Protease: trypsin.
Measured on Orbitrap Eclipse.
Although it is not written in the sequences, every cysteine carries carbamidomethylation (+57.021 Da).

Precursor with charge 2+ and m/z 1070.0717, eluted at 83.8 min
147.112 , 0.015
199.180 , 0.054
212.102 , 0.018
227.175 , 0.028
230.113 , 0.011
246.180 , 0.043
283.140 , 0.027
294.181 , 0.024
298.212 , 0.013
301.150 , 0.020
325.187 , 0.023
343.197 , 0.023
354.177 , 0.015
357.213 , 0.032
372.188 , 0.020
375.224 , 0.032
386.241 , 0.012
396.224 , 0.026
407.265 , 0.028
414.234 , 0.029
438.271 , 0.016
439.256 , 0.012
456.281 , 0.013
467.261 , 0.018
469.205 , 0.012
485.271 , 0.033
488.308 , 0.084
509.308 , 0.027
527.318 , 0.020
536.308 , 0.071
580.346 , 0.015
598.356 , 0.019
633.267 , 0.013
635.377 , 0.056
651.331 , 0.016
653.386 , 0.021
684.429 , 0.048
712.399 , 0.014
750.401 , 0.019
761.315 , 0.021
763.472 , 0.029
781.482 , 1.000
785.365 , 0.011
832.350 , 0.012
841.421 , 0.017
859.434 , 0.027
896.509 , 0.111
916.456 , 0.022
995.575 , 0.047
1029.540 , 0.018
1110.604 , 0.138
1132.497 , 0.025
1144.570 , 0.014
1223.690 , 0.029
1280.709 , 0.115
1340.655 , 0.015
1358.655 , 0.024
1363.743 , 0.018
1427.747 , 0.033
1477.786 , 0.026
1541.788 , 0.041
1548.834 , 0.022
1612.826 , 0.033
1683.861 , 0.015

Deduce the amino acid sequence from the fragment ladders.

Charge 2+ and m/z 1070.0717 put the neutral mass of the precursor at 2138.129 Da.

y ions, from the C-terminus, starting at water plus a proton (19.018):
y1 147.112: +128.094 = K
y2 246.180: +99.068 = V
y3 375.224: +129.044 = E
y4 488.308: +113.084 = L/I
y6 684.429: +196.121 = a mass that would fit P + V
y7 781.482: +97.053 = P
y8 896.509: +115.027 = D
y9 995.575: +99.066 = V
y10 1110.604: +115.029 = D
y11 1223.690: +113.086 = L/I
y12 1280.709: +57.019 = G
y13 1427.747: +147.038 = M(+15.99)
y14 1541.788: +114.041 = N
y15 1612.826: +71.038 = A
y16 1683.861: +71.035 = A
MH+ exceeds the last y ion by 455.28, corresponding to an open gap

b ions in order from the N-terminus, measured from a proton (1.007):
b2 227.175: +226.168 = a gap consistent with L/I + L/I
b3 298.212: +71.037 = A
b5 456.281: +158.069 = a mass that would fit A + S, or G + T
b6 527.318: +71.037 = A
b7 598.356: +71.038 = A
b8 712.399: +114.043 = N
b9 859.434: +147.035 = M(+15.99)
b10 916.456: +57.022 = G
b11 1029.540: +113.084 = L/I
b12 1144.570: +115.030 = D
b14 1358.655: +214.085 = a mass that would fit D + V

These singly charged ions give only part of the sequence: <gap 226.168>A<gap 158.069>AANM(ox)GLDVDP<gap 196.121>LEVK. Any L could be I.

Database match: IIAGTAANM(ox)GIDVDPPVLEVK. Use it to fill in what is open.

II accounts for the 226.168 gap (calc. 226.168).
GT accounts for the 158.069 gap (calc. 158.069).
PV accounts for the 196.121 gap (calc. 196.121).
The whole peptide comes to 2138.129 Da, against 2138.129 measured.

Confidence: 0.99
Labelled peaks:
y7	781.482
y10	1110.604
y12	1280.709
y8	896.509
y4	488.308
int(PPVLE)	536.308
int(PPVLEV)	635.377
a2	199.180
y6	684.429
y9	995.575
y2	246.180
y14	1541.788
y15	1612.826
y13	1427.747
y3-H2O	357.213
y3	375.224
y7-H2O	763.472
y11	1223.690
b2	227.175
int(PPVL)	407.265
b9	859.434
b6-H2O	509.308
y14-CH4SO	1477.786
int(PPV)	294.181
b14	1358.655
int(IAGT)	343.197
y15-CH4SO	1548.834
b10	916.456
b6	527.318
int(AGTA)	301.150
b7	598.356
b11	1029.540
int(AGT-H2O)	212.102
y13-CH4SO	1363.743
b9-H2O	841.421
b5-H2O	438.271
b14-H2O	1340.655
y1	147.112
b7-H2O	580.346
y16	1683.861
b12	1144.570
b8	712.399
b3	298.212
b5	456.281
int(PVLE)	439.256
int(AGT)	230.113